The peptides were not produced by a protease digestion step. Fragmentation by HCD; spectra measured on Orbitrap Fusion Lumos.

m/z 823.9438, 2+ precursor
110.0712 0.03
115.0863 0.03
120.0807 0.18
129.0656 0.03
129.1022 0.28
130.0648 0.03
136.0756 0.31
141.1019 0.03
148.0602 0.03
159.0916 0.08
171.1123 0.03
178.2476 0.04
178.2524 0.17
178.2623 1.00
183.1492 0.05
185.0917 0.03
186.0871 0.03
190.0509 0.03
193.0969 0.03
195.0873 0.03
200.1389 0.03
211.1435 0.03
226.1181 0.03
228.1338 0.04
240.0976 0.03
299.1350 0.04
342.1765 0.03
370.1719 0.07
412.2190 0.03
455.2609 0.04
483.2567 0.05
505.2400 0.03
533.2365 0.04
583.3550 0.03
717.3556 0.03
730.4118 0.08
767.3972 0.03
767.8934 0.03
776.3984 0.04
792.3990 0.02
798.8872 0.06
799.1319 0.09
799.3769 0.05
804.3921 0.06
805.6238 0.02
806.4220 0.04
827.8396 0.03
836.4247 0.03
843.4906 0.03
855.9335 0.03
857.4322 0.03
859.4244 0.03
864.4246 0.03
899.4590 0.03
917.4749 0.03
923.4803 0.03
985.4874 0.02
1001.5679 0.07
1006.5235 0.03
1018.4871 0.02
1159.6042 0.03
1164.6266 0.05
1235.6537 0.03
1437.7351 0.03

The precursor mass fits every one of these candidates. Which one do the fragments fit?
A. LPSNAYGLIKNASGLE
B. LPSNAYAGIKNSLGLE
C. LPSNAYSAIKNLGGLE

C, peptide LPSNAYSAIKNLGGLE.

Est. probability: 99%
Fragment matches: immonium Y (136.0756) | y1 (148.0602) | a2 (183.1492) | b2 (211.1435) | int LGG (228.1338) | int PSN (299.1350) | int NLGG (342.1765) | int PSNA (370.1719) | b4 (412.2190) | a5 (455.2609) | b5 (483.2567) | int PSNAY (533.2365) | y7 (730.4118) | y15++ (767.3972) | y15++ M+1 (767.8934) | a8 (776.3984) | b8 (804.3921) | y8 (843.4906) | b9-H2O (899.4590) | b9 (917.4749) | y10 (1001.5679) | b11 (1159.6042) | y11 (1164.6266) | y12 (1235.6537)